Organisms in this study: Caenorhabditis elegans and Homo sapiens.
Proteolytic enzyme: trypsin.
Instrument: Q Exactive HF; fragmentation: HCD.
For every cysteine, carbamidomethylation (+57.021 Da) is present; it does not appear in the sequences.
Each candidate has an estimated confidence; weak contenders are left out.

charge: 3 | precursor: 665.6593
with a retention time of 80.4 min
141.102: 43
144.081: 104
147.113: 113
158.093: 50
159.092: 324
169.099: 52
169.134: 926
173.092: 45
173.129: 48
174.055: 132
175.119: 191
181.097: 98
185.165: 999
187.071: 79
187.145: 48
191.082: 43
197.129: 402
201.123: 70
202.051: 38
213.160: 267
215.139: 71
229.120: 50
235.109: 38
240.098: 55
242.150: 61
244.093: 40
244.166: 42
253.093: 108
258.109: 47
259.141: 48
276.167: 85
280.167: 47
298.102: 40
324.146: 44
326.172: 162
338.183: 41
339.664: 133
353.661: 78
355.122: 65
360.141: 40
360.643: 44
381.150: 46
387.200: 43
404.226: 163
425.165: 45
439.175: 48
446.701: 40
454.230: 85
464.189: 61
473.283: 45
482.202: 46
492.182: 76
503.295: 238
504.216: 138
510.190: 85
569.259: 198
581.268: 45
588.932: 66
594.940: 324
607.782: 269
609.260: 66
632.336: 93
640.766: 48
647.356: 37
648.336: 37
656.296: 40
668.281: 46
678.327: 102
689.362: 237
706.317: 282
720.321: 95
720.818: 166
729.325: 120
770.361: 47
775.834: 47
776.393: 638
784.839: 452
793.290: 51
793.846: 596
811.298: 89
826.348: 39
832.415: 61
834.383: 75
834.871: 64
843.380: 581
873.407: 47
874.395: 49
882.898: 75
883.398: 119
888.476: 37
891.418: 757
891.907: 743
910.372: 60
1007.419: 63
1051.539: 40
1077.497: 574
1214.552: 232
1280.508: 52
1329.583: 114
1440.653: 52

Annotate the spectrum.
175.119 is y1, 276.167 is y2, 404.226 is y3, 503.295 is y4, 632.336 is y5, 689.362 is y6, 776.393 is y7, 891.418 is y8, 1077.497 is y9, 1214.552 is y10, 607.782 is y10 2+, 1329.583 is y11, 729.325 is y12 2+, 793.846 is y13 2+, 843.380 is y14 2+, 891.907 is y15 2+, 594.940 is y15 3+, 213.160 is b2, 158.093 is y1-NH3, 259.141 is y2-NH3, 387.200 is y3-NH3, 873.407 is y8-H2O, 874.395 is y8-NH3, 656.296 is y11-H2O 2+, 720.321 is y12-H2O 2+, 720.818 is y12-NH3 2+, 784.839 is y13-H2O 2+, 834.871 is y14-NH3 2+, 882.898 is y15-H2O 2+, 883.398 is y15-NH3 2+, 185.165 is a2, 169.134 is internal VP-CO, 187.071 is internal GE, 197.129 is internal VP, 201.123 is internal VE-CO, 229.120 is internal VE, 240.098 is internal EQ-H2O, 244.093 is internal QD, 253.093 is internal DH, 258.109 is internal EQ, 324.146 is internal HW, 326.172 is internal PVE, 381.150 is internal QDH, 439.175 is internal DHW, 454.230 is internal PVEQ, 569.259 is internal PVEQD, 706.317 is internal PVEQDH, 159.092 is Imm-W

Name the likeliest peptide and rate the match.
LVPVEQDHWDSGEVQTR
Estimated probability: 0.99